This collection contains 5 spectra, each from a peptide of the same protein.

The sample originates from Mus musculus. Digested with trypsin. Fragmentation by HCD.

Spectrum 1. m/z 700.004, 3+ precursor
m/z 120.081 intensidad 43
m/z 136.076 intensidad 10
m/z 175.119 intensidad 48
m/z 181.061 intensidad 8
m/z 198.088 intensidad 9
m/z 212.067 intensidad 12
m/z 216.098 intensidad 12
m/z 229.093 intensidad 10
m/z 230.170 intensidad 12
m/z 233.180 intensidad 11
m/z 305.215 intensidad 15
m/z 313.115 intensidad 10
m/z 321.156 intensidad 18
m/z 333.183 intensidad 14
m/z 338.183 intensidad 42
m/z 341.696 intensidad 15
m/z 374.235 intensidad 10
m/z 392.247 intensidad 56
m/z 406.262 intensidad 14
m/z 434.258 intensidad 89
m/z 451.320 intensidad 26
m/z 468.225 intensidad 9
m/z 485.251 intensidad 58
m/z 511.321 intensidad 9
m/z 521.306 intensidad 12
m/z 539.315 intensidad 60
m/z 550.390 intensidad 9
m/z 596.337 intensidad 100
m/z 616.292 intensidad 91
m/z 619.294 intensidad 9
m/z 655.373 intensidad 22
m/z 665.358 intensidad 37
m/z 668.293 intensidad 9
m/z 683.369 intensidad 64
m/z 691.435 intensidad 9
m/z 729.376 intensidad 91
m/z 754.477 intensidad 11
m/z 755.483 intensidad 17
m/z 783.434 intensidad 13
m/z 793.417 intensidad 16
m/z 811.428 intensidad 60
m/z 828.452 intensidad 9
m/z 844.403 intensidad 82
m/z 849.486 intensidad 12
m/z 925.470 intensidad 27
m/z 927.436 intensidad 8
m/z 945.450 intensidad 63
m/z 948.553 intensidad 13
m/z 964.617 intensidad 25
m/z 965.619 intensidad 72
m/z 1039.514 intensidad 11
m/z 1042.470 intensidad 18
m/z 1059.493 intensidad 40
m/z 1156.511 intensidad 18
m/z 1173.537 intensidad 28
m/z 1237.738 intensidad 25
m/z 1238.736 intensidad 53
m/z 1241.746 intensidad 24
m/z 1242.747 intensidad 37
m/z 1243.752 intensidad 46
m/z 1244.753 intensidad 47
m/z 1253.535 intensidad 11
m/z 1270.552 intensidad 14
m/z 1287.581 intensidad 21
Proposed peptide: (tmtpro)-SFGSQNNNTDIMFYR
Match confidence: high, 99%
Explained peaks: 175.119 = y1, 338.183 = y2, 485.251 = y3, 616.292 = y4, 729.376 = y5, 844.403 = y6, 945.450 = y7, 1059.493 = y8, 1173.537 = y9, 1287.581 = y10, 392.247 = b1, 539.315 = b2, 596.337 = b3, 683.369 = b4, 811.428 = b5, 925.470 = b6, 1039.514 = b7, 321.156 = y2-17, 468.225 = y3-17, 927.436 = y7-18, 1042.470 = y8-17, 1156.511 = y9-17, 1270.552 = y10-17, 521.306 = b2-18, 665.358 = b4-18, 793.417 = b5-18, 511.321 = a2, 655.373 = a4, 783.434 = a5, 198.088 = int. SQ-18, 216.098 = int. SQ, 229.093 = int. NN, 120.081 = imm F, 136.076 = imm Y, 305.215 = tag ion

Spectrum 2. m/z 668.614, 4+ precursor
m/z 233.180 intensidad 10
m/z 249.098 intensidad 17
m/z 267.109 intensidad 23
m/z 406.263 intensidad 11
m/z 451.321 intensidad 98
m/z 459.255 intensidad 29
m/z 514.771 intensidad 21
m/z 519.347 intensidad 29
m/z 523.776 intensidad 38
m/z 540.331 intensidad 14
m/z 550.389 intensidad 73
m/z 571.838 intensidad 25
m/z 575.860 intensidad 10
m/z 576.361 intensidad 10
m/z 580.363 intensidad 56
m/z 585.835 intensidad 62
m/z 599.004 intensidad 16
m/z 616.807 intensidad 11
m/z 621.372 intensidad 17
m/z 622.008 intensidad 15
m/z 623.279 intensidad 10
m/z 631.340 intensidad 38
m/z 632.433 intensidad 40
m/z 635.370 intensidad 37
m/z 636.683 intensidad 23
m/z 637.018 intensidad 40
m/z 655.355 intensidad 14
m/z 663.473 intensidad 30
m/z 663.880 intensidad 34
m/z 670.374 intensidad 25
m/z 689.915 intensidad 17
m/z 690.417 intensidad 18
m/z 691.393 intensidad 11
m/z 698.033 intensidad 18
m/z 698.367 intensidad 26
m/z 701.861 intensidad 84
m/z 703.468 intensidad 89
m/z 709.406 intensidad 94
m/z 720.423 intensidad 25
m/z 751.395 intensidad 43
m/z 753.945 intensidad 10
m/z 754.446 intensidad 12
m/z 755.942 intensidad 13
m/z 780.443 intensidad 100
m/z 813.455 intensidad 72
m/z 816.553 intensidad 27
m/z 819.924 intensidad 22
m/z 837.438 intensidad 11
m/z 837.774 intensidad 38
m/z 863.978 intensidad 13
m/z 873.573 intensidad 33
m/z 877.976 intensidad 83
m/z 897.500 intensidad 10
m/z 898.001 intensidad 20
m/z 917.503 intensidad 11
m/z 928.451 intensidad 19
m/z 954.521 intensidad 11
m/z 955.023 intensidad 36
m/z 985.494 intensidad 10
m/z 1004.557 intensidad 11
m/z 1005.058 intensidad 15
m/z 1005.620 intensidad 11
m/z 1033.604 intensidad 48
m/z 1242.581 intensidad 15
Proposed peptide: (tmtpro)-TLLALGC(cam)HVGIADEHAEEK(tmtpro)
Match confidence: high, 99%
Explained peaks: 451.321 = y1, 580.363 = y2, 709.406 = y3, 780.443 = y4, 917.503 = y5, 459.255 = y5^2, 523.776 = y6^2, 616.807 = y8^2, 701.861 = y10^2, 751.395 = y11^2, 819.924 = y12^2, 928.451 = y14^2, 406.263 = b1, 519.347 = b2, 632.433 = b3, 703.468 = b4, 816.553 = b5, 873.573 = b6, 1033.604 = b7, 585.835 = b8^2, 635.370 = b9^2, 663.880 = b10^2, 720.423 = b11^2, 755.942 = b12^2, 813.455 = b13^2, 877.976 = b14^2, 631.340 = b15^3, 698.033 = b17^3, 691.393 = y3-18, 514.771 = y6-18^2, 249.098 = int. EH-18, 267.109 = int. EH, 698.367 = b17^3 M+1

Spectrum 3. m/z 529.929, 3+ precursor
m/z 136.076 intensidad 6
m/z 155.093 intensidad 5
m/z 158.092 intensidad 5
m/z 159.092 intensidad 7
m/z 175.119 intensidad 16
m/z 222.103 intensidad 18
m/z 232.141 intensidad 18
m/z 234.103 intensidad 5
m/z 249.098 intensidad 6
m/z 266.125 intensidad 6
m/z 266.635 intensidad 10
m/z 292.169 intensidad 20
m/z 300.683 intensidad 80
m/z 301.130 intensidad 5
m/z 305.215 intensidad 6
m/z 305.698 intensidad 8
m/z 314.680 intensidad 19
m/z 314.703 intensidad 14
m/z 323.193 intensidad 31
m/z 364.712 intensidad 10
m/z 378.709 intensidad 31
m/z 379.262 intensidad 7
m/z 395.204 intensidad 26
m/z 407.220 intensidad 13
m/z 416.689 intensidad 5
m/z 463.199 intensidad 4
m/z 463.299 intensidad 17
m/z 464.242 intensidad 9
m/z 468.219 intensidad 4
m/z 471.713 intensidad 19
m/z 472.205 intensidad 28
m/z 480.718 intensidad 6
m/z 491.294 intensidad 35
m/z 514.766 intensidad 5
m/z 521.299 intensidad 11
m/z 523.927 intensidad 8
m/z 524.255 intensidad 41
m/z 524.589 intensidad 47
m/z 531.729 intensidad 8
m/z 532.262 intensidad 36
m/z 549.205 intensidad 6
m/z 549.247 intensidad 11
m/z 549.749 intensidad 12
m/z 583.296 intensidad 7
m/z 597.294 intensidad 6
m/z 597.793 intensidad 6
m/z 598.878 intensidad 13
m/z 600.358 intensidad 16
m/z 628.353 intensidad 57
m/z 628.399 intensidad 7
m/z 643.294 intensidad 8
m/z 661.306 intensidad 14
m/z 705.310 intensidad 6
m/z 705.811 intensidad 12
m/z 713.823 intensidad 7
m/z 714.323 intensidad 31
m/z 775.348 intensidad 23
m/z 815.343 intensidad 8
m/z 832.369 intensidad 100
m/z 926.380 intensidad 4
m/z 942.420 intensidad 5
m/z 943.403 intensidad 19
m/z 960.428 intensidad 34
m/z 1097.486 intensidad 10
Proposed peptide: (tmtpro)-WHQGNEHYGR
Match confidence: high, 99%
Explained peaks: 175.119 = y1, 232.141 = y2, 395.204 = y3, 532.262 = y4, 266.635 = y4^2, 661.306 = y5, 775.348 = y6, 832.369 = y7, 416.689 = y7^2, 960.428 = y8, 480.718 = y8^2, 1097.486 = y9, 549.247 = y9^2, 491.294 = b1, 628.353 = b2, 314.680 = b2^2, 378.709 = b3^2, 407.220 = b4^2, 464.242 = b5^2, 597.294 = b7^2, 158.092 = y1-17, 643.294 = y5-18, 815.343 = y7-17, 942.420 = y8-18, 943.403 = y8-17, 471.713 = y8-18^2, 472.205 = y8-17^2, 463.299 = a1, 600.358 = a2, 523.927 = p-18^3, 524.255 = p-17^3, 266.125 = int. HQ, 301.130 = int. HY, 136.076 = imm Y, 159.092 = imm W, 305.215 = tag ion, 524.589 = p-17^3 M+1, 549.749 = y9^2 M+1, 597.793 = b7^2 M+1

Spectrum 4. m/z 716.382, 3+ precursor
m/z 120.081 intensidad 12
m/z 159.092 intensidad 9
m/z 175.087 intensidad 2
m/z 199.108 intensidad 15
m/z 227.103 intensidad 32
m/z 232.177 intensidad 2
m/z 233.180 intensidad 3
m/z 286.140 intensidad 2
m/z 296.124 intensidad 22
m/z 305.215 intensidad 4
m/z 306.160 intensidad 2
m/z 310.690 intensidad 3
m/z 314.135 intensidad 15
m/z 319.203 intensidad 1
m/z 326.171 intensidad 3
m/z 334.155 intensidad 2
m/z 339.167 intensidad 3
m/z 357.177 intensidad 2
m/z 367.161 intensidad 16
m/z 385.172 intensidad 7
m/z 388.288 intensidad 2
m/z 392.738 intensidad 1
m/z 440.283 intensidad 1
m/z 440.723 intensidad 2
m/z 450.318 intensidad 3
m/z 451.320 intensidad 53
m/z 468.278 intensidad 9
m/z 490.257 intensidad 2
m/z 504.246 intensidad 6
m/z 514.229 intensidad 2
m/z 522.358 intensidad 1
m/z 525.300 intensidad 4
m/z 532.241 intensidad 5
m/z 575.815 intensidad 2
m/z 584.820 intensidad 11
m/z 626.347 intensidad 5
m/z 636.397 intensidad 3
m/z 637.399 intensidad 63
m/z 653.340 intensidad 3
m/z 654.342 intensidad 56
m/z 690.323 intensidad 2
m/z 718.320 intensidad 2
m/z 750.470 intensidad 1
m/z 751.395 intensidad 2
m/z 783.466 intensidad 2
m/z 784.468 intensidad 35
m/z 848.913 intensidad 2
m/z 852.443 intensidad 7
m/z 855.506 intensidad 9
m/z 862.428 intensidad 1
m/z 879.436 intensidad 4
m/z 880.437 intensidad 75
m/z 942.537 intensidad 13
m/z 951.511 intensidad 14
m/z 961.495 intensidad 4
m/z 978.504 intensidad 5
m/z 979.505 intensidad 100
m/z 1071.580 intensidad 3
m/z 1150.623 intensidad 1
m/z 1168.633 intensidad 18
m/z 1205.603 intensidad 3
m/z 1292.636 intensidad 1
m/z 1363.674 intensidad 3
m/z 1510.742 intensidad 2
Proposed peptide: (tmtpro)-YGEPEVPESAFWK(tmtpro)
Match confidence: high, 99%
Explained peaks: 451.320 = y1, 637.399 = y2, 319.203 = y2^2, 784.468 = y3, 392.738 = y3^2, 855.506 = y4, 942.537 = y5, 1071.580 = y6, 1168.633 = y7, 584.820 = y7^2, 468.278 = b1, 525.300 = b2, 654.342 = b3, 751.395 = b4, 880.437 = b5, 979.505 = b6, 1205.603 = b8, 1292.636 = b9, 1363.674 = b10, 1510.742 = b11, 310.690 = y2-17^2, 1150.623 = y7-18, 575.815 = y7-18^2, 862.428 = b5-18, 961.495 = b6-18, 440.283 = a1, 626.347 = a3, 852.443 = a5, 951.511 = a6, 199.108 = int. EP-28, 227.103 = int. EP, 296.124 = int. PES-18, 306.160 = int. FW-28, 314.135 = int. PES, 326.171 = int. PEV, 334.155 = int. FW, 385.172 = int. PESA, 532.241 = int. PESAF, 718.320 = int. PESAFW, 120.081 = imm F, 159.092 = imm W, 305.215 = tag ion

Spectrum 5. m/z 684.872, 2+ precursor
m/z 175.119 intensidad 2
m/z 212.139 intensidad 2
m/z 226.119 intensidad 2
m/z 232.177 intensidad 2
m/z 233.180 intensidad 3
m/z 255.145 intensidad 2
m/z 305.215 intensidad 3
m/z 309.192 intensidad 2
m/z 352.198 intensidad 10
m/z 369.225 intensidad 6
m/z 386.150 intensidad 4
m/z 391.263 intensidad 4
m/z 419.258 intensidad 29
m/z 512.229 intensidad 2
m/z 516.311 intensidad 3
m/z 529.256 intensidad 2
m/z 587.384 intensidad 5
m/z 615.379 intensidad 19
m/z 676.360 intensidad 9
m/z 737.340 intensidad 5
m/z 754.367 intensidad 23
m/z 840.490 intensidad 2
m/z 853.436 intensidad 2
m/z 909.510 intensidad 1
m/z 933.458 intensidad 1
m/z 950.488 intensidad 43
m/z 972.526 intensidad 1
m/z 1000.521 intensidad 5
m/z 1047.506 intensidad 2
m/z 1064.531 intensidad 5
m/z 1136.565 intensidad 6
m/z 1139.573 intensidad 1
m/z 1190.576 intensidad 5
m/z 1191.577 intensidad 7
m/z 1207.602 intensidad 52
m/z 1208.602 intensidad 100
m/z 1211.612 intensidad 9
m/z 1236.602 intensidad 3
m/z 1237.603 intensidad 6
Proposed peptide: (tmtpro)-NPVPQC(cam)PPR
Match confidence: high, 99%
Explained peaks: 175.119 = y1, 369.225 = y3, 529.256 = y4, 754.367 = y6, 853.436 = y7, 950.488 = y8, 419.258 = b1, 516.311 = b2, 615.379 = b3, 840.490 = b5, 1000.521 = b6, 255.145 = y2-17, 352.198 = y3-17, 512.229 = y4-17, 737.340 = y6-17, 933.458 = y8-17, 391.263 = a1, 587.384 = a3, 972.526 = a6, 676.360 = p-17^2, 226.119 = int. PQ, 386.150 = int. PQC(cam), 305.215 = tag ion

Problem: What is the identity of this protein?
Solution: Ryanodine receptor 2 (Ryr2, E9Q401).